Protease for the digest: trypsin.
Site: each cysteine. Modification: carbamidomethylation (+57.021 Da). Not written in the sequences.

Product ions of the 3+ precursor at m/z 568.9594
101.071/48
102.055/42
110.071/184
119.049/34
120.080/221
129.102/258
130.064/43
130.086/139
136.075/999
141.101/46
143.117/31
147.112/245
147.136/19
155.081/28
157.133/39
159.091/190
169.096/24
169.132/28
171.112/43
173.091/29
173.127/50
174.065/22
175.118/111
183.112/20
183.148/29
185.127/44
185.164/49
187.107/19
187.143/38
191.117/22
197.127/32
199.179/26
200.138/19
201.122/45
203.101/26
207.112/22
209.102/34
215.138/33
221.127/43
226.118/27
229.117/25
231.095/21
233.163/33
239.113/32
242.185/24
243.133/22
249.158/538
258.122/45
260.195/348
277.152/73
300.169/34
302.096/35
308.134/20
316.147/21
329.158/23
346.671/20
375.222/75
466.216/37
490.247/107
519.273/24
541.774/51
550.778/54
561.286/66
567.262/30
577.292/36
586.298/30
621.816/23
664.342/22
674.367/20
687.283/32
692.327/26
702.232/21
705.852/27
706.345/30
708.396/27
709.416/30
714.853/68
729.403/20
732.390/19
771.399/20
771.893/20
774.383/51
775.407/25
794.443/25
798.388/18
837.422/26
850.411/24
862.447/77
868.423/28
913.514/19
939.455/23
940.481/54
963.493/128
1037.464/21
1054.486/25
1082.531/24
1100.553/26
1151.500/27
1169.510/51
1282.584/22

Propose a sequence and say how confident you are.
YLWAAHTSTLADN(+0.98)IK
Est. probability: 0.99

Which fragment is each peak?
imm. H = 110.071, y1-H2O = 129.102, y1-NH3 = 130.086, imm. Y = 136.075, y1 = 147.112, int(LA-CO) = 157.133, imm. W = 159.091, int(LA) = 185.127, int(TL-CO) = 187.143, int(TL-H2O) = 197.127, int(N(+0.98)I-CO) = 201.122, int(AH) = 209.102, int(TL) = 215.138, int(N(+0.98)I) = 229.117, int(HT) = 239.113, y2-H2O = 242.185, a2 = 249.158, int(WA) = 258.122, y2 = 260.195, b2 = 277.152, int(LW) = 300.169, int(ADN(+0.98)) = 302.096, int(WAA) = 329.158, y3 = 375.222, int(WAAH) = 466.216, y4 = 490.247, y10-H2O^2 = 541.774, y10^2 = 550.778, y5 = 561.286, y11-H2O^2 = 577.292, y11^2 = 586.298, y12^2 = 621.816, y6 = 674.367, y13-H2O^2 = 705.852, y13-NH3^2 = 706.345, y13^2 = 714.853, y14^2 = 771.399, y8 = 862.447, y9 = 963.493, y10-H2O = 1082.531, y10 = 1100.553

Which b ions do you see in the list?
b2.

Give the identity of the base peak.
Peak m/z 136.075 -> imm. Y: the immonium ion of tyrosine.

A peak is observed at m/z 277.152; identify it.
The peak at m/z 277.152 is the ion b2, which here means the first 2 residues (YL), charge 1+.